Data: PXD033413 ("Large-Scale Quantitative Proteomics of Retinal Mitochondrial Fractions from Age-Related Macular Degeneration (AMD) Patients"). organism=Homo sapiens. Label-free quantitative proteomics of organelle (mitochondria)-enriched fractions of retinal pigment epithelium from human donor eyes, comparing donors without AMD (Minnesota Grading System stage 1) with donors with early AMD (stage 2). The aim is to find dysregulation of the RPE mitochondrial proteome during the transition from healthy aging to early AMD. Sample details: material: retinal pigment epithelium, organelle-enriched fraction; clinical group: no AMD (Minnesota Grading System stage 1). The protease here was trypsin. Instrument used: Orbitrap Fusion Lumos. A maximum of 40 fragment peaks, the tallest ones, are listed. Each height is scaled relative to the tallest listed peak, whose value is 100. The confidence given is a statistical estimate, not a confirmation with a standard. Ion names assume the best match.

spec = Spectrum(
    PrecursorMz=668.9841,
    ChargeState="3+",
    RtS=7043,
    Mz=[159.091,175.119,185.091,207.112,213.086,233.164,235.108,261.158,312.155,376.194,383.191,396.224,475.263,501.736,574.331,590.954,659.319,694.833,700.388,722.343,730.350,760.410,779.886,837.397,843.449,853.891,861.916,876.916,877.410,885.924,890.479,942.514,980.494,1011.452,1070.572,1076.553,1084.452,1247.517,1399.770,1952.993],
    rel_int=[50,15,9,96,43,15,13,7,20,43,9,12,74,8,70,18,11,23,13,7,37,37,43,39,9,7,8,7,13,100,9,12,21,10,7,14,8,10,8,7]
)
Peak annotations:
m/z 885.92: y16++
m/z 207.11: a2+
m/z 475.26: y4+
m/z 574.33: y5+
m/z 159.09: imm(W)
m/z 779.89: y14++
m/z 213.09: internal PD
m/z 376.19: y3+
m/z 837.40: y15++
m/z 730.35: y13++
m/z 760.41: y6+
m/z 694.83: y12++
m/z 980.49: y8+
m/z 312.16: internal PDV
m/z 590.95: y16+++
m/z 175.12: y1+
m/z 877.41: y16-NH3++
m/z 235.11: b2+
m/z 659.32: y11++
m/z 383.19: internal PDVA
m/z 185.09: internal PD-CO
m/z 876.92: y16-H2O++
Suggested sequence: AYPDVAALSDGYWVVSNR with a sodium ion in place of a proton (+21.982 Da); the site is not settled (high)
Organism: Homo sapiens